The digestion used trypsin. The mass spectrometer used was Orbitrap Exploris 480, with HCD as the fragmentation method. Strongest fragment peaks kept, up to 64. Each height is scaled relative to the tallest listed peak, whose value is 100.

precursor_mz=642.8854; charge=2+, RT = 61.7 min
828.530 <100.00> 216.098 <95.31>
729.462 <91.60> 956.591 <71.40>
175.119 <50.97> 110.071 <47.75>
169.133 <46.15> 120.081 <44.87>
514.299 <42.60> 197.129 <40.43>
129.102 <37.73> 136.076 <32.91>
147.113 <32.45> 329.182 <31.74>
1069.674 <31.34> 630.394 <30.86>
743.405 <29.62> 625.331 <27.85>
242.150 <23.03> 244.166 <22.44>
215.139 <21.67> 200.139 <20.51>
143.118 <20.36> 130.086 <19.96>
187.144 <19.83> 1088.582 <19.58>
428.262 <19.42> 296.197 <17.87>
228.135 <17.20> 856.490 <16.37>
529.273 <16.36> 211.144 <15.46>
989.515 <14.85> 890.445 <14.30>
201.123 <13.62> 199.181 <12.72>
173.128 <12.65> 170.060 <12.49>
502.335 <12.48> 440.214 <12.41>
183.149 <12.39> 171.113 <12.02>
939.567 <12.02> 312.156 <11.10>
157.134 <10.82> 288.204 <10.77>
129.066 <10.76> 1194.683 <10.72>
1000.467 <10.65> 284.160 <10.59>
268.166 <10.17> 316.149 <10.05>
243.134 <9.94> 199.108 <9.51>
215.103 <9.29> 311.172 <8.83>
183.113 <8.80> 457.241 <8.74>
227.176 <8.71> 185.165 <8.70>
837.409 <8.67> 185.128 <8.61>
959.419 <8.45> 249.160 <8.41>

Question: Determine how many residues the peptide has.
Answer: 11 amino acid residues.

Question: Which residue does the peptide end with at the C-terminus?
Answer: Arginine (R).

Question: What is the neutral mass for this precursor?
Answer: A neutral mass of 1283.756 Da follows from (m/z − 1.00728) × 2.

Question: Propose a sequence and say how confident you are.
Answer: TNLQVVQTIIR (prob. 0.99)

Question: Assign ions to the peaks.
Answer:
828.530  y7
216.098  b2
729.462  y6
956.591  y8
175.119  y1
329.182  b3
1069.674  y9
630.394  y5
502.335  y4
440.214  b4-NH3
939.567  y8-NH3
312.156  b3-NH3
288.204  y2
311.172  b3-H2O
457.241  b4

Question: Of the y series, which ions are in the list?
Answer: y1, y2, y4, y5, y6, y7, y8 and y9.

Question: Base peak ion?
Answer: m/z 828.530: y7, the last 7 residues (VVQTIIR), charge 1+.

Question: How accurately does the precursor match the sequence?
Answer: Theory gives m/z 642.8853; the error is then +0.1 ppm.

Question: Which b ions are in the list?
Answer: b2, b3 and b4.